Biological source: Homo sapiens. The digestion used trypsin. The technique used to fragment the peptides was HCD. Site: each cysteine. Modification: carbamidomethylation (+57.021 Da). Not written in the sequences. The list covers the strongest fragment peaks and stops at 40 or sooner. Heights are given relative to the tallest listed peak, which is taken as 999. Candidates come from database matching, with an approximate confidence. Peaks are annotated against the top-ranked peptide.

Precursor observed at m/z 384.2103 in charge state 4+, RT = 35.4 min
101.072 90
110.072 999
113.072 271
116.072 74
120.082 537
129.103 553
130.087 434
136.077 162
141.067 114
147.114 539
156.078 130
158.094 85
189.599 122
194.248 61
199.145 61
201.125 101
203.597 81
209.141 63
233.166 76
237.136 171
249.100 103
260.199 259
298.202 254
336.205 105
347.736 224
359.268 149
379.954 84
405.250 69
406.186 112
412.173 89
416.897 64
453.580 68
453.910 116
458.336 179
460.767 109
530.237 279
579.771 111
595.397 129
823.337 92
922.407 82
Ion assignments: 101.07: imm. Q | 110.07: imm. H | 129.10: y(1)-H2O | 130.09: y(1)-NH3 | 147.11: y(1) | 199.15: VV internal | 203.60: b(3)-NH3^2+ | 209.14: VH-CO internal | 237.14: VH internal | 260.20: y(2) | 298.20: y(5)^2+ | 336.21: VHV internal | 347.74: y(6)^2+ | 359.27: y(3) | 379.95: precursor-NH3^4+ | 405.25: y(7)^2+ | 406.19: b(3)-NH3 | 412.17: b(7)-NH3^2+ | 416.90: y(11)^3+ | 458.34: y(4) | 460.77: y(8)-NH3^2+ | 530.24: b(9)-NH3^2+ | 579.77: b(10)-NH3^2+ | 595.40: y(5) | 823.34: b(7)-NH3 | 922.41: b(8)-NH3
Assignment: RQ[Deamidated]HSSQDVHVVLK - tentative, 60% or RQHSSQ[Deamidated]DVHVVLK - speculative, 30% or R[Deamidated]QHSSQDVHVVLK - speculative, 5%
These differ only in where the modification sits.
Protein's organism: Homo sapiens